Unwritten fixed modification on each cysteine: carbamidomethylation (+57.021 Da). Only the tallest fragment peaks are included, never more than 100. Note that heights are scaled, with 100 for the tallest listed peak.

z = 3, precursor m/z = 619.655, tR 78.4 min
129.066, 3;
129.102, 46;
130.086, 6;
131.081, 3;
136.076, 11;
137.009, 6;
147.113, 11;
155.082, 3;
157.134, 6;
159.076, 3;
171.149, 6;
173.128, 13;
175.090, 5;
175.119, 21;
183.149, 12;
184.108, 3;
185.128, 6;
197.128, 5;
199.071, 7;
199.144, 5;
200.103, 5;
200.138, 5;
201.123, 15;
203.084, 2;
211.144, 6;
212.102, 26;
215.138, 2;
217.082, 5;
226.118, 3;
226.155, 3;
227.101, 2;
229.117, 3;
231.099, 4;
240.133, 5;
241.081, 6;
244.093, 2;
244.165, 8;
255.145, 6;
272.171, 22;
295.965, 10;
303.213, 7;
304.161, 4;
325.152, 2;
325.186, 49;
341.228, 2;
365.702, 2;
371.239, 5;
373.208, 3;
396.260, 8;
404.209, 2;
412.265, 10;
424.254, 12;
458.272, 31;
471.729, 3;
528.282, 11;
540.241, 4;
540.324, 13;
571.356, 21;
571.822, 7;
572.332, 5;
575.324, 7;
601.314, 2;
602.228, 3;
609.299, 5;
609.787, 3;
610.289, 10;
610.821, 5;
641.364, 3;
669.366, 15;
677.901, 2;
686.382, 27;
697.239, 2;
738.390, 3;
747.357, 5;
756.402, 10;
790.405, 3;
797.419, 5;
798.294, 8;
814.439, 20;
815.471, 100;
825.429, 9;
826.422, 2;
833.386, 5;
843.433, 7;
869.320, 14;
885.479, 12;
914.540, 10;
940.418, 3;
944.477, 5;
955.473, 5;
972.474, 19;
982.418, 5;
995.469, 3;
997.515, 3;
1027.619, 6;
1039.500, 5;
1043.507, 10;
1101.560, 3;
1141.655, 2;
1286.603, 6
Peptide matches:
1. RLAAQESSEAQDISVPR (99%)
Molecular formula: C76H129N25O29
Monoisotopic mass: 1855.9388 Da
Share of listed intensity explained: 32%
Observed mass: 1855.943 Da
Peak assignments:
  175.12 y1
  272.17 y2
  371.24 y3
  458.27 y4
  571.36 y5
  686.38 y6
  814.44 y7
  885.48 y8
  1101.56 y10
  341.23 b3
  412.27 b4
  540.32 b5
  669.37 b6
  756.40 b7
  843.43 b8
  972.47 b9
  1043.51 b10
  1286.60 b12
  255.15 y2-17
  797.42 y7-17
  738.39 b7-18
  825.43 b8-18
  944.48 a9

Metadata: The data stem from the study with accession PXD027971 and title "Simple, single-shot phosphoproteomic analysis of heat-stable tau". Organisms in this study: Macaca mulatta and Rattus norvegicus. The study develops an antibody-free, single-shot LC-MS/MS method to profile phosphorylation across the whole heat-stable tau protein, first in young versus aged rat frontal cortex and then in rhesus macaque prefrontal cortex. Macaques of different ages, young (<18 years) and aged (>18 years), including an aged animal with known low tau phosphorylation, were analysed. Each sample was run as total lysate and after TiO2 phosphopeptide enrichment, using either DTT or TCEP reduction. Experimental condition: material: dorsolateral prefrontal cortex; time: 28.6 years of age; age group: aged; extract: heat-stable fraction, total lysate (unenriched). Digest: trypsin. Spectrometer: Q Exactive.